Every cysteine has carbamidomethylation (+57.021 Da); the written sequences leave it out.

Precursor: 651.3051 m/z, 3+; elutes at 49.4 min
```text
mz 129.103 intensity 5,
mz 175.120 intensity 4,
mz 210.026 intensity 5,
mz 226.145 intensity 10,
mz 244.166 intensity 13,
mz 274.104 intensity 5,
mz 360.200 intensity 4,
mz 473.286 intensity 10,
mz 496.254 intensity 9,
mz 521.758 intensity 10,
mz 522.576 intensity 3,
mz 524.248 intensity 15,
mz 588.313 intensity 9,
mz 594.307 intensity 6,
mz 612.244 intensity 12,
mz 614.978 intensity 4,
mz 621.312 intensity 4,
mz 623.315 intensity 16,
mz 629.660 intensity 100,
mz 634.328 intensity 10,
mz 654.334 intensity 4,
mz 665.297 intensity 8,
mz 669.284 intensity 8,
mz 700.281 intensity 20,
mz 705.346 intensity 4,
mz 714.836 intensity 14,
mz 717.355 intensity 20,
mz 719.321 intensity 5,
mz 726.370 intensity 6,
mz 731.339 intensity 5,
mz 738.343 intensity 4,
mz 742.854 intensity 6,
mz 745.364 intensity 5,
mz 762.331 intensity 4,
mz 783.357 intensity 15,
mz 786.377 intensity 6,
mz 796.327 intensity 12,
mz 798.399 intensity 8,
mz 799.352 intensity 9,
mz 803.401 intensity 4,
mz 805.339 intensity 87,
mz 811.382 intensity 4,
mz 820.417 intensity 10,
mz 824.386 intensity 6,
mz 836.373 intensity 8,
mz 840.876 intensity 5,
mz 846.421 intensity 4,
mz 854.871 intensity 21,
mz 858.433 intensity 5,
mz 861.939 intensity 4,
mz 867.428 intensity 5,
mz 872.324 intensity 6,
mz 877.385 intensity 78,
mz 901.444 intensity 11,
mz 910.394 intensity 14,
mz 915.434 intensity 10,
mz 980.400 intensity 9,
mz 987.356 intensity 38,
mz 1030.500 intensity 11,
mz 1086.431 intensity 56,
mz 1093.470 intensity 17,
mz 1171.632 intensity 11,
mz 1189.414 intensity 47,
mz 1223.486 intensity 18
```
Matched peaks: 244.166 [y2], 521.758 [y9 2+], 665.297 [y12 2+], 714.836 [y13 2+], 783.357 [y14 2+], 274.104 [b3], 524.248 [b5], 623.315 [b6], 738.343 [b7], 910.394 [b9], 719.321 [b13 2+], 805.339 [b15 2+], 854.871 [b16 2+], 129.103 [y1-H2O], 796.327 [b15-H2O 2+], 496.254 [a5]
Best candidate: SGELHVN(deam)GDCRPNGDVPK (high, 98%)
Molecular formula: C79H126N26O30S | Theoretical neutral mass: 1950.8854 Da | Intensity explained: 28% | Bonds covered: 9 of 17 | Precursor neutral mass: 1950.893 Da | Order taken from the database: S1-E3, G8-D9, C10-N13, G14-D15, P17-K18

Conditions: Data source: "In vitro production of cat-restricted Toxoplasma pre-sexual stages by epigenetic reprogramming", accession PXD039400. The study covers Homo sapiens and Toxoplasma gondii RH. Recorded for this sample: strain: RH AP2XII-1 mAID / AP2XI-2 mAID; material: infected human foreskin fibroblast cells; genotype: AP2XII-1 and AP2XI-2 conditional double knockdown (auxin-inducible degron); treatment: indole-3-acetic acid (AP2 depletion); time: 48 h; medium: DMEM with 10% fetal bovine serum. The sample was digested using trypsin. These spectra were measured on Q Exactive HF.